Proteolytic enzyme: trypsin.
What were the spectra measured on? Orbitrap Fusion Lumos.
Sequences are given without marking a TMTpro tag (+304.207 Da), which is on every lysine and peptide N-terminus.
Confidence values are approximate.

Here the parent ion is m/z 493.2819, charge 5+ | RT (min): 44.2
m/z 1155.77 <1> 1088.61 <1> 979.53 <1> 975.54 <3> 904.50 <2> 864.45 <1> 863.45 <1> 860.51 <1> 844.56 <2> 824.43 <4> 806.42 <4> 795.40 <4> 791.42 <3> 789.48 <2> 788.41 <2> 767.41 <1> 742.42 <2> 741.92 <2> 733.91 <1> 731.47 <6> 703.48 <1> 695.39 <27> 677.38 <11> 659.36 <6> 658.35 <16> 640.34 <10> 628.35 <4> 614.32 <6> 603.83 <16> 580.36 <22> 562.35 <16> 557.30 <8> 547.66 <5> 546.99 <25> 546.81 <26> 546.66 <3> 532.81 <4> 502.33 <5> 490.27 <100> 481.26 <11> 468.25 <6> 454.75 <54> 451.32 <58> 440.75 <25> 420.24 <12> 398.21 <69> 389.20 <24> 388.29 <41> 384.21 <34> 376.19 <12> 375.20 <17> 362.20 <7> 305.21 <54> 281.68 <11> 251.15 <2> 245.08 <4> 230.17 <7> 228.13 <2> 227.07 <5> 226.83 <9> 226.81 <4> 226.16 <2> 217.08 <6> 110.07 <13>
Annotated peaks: 110.07: imm H; 217.08: internal ED-CO; 226.16: y1++; 227.07: internal ED-H2O; 228.13: internal LN; 245.08: internal ED; 251.15: internal HL; 281.68: y2-H2O++; 305.21: intact tag; 389.20: b4-H2O++; 398.21: b4++; 420.24: b1; 451.32: y1; 454.75: b5++; 481.26: b6-H2O++; 490.27: b6++; 546.81: b7++; 546.99: b9+++; 557.30: b2; 562.35: y2-H2O; 580.36: y2; 603.83: b8++; 628.35: b11+++; 640.34: b3-H2O; 658.35: b3; 677.38: y3-H2O; 695.39: y3; 731.47: internal ALNK; 733.91: y7-NH3++; 767.41: a4; 789.48: internal LNKE; 791.42: internal NKED; 795.40: b4; 806.42: y4-H2O; 824.43: y4; 979.53: b6
Peptide matches:
  DHTHLALNKEDEK: 0.99
Molecular formula: C89[13C]21H179N23[15N]6O33
Precursor error: -0.6 ppm
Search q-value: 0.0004
Observed mass: 2461.373 Da